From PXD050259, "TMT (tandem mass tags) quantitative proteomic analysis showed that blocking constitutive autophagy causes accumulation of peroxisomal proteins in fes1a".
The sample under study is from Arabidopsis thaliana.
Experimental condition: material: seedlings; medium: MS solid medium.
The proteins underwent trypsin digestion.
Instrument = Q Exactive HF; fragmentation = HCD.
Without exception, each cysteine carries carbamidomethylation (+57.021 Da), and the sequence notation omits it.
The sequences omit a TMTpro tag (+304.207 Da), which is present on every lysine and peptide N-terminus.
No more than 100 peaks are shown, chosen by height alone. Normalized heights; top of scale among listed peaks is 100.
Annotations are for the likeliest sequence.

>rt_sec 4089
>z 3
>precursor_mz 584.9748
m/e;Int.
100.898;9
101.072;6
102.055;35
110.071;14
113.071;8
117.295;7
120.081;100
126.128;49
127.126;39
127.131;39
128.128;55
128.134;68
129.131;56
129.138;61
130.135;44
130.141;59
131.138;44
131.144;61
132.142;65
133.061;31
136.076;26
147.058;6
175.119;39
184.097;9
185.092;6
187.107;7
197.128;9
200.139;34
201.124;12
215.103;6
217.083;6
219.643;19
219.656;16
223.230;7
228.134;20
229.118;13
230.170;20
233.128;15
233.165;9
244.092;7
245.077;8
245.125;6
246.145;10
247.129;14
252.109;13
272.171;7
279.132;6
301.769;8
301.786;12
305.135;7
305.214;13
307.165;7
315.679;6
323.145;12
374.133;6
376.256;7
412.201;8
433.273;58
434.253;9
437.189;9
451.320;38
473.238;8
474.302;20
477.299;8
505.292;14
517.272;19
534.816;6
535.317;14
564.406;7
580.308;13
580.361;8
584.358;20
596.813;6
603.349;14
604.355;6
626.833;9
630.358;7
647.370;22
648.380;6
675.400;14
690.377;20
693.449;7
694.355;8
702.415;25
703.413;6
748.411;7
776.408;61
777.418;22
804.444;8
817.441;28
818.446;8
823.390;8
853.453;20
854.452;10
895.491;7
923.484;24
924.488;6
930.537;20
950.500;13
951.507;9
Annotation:
y1: 175.12
y4: 474.30
y5: 603.35
y6: 702.42
y7: 817.44
y8: 930.54
b1: 433.27
b2: 580.31
b3: 694.36
b4: 823.39
Q immonium: 101.07
E immonium: 102.06
cleaved tag: 305.21
reporter ion: 126.13
reporter ion: 127.13
reporter ion: 127.13
reporter ion: 128.13
reporter ion: 128.13
reporter ion: 129.13
reporter ion: 129.14
reporter ion: 130.14
reporter ion: 130.14
reporter ion: 131.14
reporter ion: 131.14
reporter ion: 132.14
y5 iso1: 604.36
y6 iso1: 703.41
y7 iso1: 818.45
Shortlist:
#1 QM[Oxidation]NELDVESVLR, almost certain
Elemental formula: C67[13C]7H126N18[15N]2O26S
Theoretical neutral mass: 1751.9048 Da
Precursor mass error: -1.3 ppm
Observed mass: 1751.903 Da